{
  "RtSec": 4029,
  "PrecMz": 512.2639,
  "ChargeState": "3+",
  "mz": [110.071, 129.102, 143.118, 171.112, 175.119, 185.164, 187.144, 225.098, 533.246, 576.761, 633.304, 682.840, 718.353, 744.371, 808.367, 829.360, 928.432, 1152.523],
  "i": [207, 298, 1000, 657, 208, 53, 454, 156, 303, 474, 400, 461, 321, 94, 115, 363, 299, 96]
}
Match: VAVISHVQEMHER [99%]
Formula: C65H107N21O20S; Matched intensity: 83%; Cleavages seen: 8 of 12; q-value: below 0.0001; Neutral mass: 1533.770 Da; Residues the ladder does not order: Q8-E12
Peak assignments: 175.119 -> y1 | 829.360 -> y6 | 928.432 -> y7 | 533.246 -> y8(2+) | 1152.523 -> y9 | 576.761 -> y9(2+) | 633.304 -> y10(2+) | 682.840 -> y11(2+) | 718.353 -> y12(2+) | 171.112 -> b2 | 143.118 -> a2 | 225.098 -> internal-SH | 110.071 -> H immonium

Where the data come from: The sample was taken from Pseudomonas putida KT2440. Conditions of this sample: strain: PaW85 (KT2440 isogenic); material: whole cells; genotype: truA deletion; medium: M9 glucose + casamino acids; time: mid-log phase. Enzyme used for proteolysis: trypsin. Spectrometer: LTQ Orbitrap XL.